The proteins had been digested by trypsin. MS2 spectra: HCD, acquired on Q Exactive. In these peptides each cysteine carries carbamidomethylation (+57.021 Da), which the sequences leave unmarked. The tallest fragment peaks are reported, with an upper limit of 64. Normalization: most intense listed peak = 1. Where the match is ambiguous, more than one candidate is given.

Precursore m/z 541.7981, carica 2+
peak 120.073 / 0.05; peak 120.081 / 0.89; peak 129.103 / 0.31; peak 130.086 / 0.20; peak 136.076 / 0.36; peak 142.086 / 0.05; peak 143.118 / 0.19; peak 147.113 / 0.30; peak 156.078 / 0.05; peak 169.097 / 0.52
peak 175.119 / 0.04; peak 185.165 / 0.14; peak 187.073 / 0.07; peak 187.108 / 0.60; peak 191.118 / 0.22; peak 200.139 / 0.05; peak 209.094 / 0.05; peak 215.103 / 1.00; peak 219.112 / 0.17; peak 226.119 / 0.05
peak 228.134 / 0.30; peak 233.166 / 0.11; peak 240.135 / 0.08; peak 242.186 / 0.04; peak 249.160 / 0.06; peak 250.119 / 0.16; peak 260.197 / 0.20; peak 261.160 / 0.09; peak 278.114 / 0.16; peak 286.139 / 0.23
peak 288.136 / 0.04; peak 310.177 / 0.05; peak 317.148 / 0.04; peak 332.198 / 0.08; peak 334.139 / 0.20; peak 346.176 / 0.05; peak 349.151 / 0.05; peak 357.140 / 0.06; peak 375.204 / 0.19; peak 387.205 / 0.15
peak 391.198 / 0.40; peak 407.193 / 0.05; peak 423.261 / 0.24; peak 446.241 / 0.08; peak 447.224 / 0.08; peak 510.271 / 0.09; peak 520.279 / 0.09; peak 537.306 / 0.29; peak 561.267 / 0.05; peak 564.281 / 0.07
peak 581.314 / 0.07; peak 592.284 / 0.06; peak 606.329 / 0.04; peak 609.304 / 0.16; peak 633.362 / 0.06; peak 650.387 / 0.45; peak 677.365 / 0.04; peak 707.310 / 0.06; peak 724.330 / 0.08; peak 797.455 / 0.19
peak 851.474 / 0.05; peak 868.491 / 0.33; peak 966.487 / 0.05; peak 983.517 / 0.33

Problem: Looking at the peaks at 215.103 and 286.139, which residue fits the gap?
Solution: Here the gap is 71.036, a match for alanine (A) with its residue mass of 71.037.

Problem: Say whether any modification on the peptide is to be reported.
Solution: None.

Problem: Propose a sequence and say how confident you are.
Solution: VDAFLNYIK (99%)

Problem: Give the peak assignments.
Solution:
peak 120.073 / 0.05 [unknown]; peak 120.081 / 0.89 [imm(F)]; peak 129.103 / 0.31 [y1-H2O]; peak 130.086 / 0.20 [y1-NH3]; peak 136.076 / 0.36 [imm(Y)]; peak 142.086 / 0.05 [unknown]; peak 143.118 / 0.19 [unknown]; peak 147.113 / 0.30 [y1]; peak 156.078 / 0.05 [unknown]; peak 169.097 / 0.52 [unknown]
peak 175.119 / 0.04 [unknown]; peak 185.165 / 0.14 [unknown]; peak 187.073 / 0.07 [DA internal]; peak 187.108 / 0.60 [a2]; peak 191.118 / 0.22 [AF-CO internal]; peak 200.139 / 0.05 [LN-CO internal]; peak 209.094 / 0.05 [unknown]; peak 215.103 / 1.00 [b2]; peak 219.112 / 0.17 [AF internal]; peak 226.119 / 0.05 [unknown]
peak 228.134 / 0.30 [LN internal]; peak 233.166 / 0.11 [FL-CO internal]; peak 240.135 / 0.08 [unknown]; peak 242.186 / 0.04 [y2-H2O]; peak 249.160 / 0.06 [unknown]; peak 250.119 / 0.16 [NY-CO internal]; peak 260.197 / 0.20 [y2]; peak 261.160 / 0.09 [FL internal]; peak 278.114 / 0.16 [NY internal]; peak 286.139 / 0.23 [b3]
peak 288.136 / 0.04 [unknown]; peak 310.177 / 0.05 [unknown]; peak 317.148 / 0.04 [unknown]; peak 332.198 / 0.08 [AFL internal]; peak 334.139 / 0.20 [DAF internal]; peak 346.176 / 0.05 [unknown]; peak 349.151 / 0.05 [unknown]; peak 357.140 / 0.06 [unknown]; peak 375.204 / 0.19 [FLN internal]; peak 387.205 / 0.15 [unknown]
peak 391.198 / 0.40 [LNY internal]; peak 407.193 / 0.05 [unknown]; peak 423.261 / 0.24 [y3]; peak 446.241 / 0.08 [AFLN internal]; peak 447.224 / 0.08 [DAFL internal]; peak 510.271 / 0.09 [unknown]; peak 520.279 / 0.09 [y4-NH3]; peak 537.306 / 0.29 [y4]; peak 561.267 / 0.05 [unknown]; peak 564.281 / 0.07 [unknown]
peak 581.314 / 0.07 [unknown]; peak 592.284 / 0.06 [unknown]; peak 606.329 / 0.04 [unknown]; peak 609.304 / 0.16 [unknown]; peak 633.362 / 0.06 [y5-NH3]; peak 650.387 / 0.45 [y5]; peak 677.365 / 0.04 [unknown]; peak 707.310 / 0.06 [unknown]; peak 724.330 / 0.08 [unknown]; peak 797.455 / 0.19 [y6]
peak 851.474 / 0.05 [y7-NH3]; peak 868.491 / 0.33 [y7]; peak 966.487 / 0.05 [y8-NH3]; peak 983.517 / 0.33 [y8]

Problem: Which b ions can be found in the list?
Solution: b2 and b3.

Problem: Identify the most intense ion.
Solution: Ion: b2. m/z: 215.103. Corresponds to the first 2 residues (VD), charge 1+.

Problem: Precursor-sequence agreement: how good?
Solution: With a calculated m/z of 541.7977, the error comes to +0.8 ppm.